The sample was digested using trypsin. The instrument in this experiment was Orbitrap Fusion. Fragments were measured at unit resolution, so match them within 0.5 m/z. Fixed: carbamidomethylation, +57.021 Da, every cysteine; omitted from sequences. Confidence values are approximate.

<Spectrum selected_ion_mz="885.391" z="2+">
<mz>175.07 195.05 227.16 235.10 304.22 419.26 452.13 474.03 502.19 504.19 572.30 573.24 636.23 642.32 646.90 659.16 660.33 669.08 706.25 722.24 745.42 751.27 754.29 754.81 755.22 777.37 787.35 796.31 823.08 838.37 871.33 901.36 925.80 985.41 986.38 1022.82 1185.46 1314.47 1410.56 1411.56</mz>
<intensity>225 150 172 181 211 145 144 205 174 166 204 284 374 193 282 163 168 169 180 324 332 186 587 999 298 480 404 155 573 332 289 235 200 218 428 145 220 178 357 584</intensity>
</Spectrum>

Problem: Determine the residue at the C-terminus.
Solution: Arginine [R].

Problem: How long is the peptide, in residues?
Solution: 15 amino acid residues.

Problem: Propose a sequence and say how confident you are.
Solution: DFPPEAQFSDNFAER
Reliability: confident, 99%
Other contenders: none in contention

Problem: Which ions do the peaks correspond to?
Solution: {"175.07": "y(1)", "235.10": "a(2)", "304.22": "y(2)", "504.19": "y(4)-H2O", "636.23": "y(5)", "706.25": "y(12) 2+", "745.42": "y(13)-H2O 2+", "751.27": "y(6)", "754.81": "y(13) 2+", "838.37": "y(7)", "985.41": "y(8)", "1410.56": "y(12)"}